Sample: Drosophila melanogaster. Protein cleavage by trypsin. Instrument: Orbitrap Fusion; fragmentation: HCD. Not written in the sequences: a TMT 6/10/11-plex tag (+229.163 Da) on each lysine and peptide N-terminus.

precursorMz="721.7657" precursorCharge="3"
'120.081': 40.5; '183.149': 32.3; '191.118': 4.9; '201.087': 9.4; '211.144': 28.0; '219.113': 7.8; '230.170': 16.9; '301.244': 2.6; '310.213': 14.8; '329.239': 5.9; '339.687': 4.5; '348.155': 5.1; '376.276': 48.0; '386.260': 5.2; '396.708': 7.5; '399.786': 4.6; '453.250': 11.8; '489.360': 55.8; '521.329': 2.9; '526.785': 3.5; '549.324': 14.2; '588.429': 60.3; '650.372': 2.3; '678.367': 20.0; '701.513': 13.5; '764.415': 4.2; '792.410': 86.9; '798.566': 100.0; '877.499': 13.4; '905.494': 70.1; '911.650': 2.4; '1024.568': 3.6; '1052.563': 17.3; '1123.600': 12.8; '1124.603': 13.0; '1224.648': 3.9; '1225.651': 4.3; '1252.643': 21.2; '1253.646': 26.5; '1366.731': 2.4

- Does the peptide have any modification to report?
  Modifications to report: none.

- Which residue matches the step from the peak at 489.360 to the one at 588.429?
  Here the gap is 99.069, a match for valine (V) with its residue mass of 99.068.

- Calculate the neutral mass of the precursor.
  2162.275 Da, which is the difference m/z − 1.00728 multiplied by 3.

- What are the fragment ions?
  y1 +K 376.28
y2 +I 489.36
y3 +V 588.43
y4 +I 701.51
y5 +P 798.57
y5^2+ 399.79
y6 +I 911.65
b1 +V 329.24
b2 +G 386.26
b3 +Y 549.32
b4 +E 678.37
b5 +N 792.41
b6 +L 905.49
b7 +F 1052.56
b8 +A 1123.60
b9 +E 1252.64
a1 301.24
a3 521.33
a4 650.37
a5 764.42
a6 877.50
a7 1024.57
a9 1224.65
int IP-CO 183.15
int FA-CO 191.12
int AE 201.09
int IP 211.14
int FA 219.11
int PIV 310.21
int FAE 348.16
Imm-F 120.08
cleaved tag 230.17
b8 13C 1124.60
a9 13C 1225.65
b9 13C 1253.65

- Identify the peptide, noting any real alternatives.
  VGYENLFAEIPIVIK
Confidence: almost certain
Competing matches: none in contention

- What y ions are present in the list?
  y1, y2, y3, y4, y5 and y6.

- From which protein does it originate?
  Eukaryotic translation initiation factor 3 subunit H (eIF3h, Q9U9Q4), residues 173 to 187.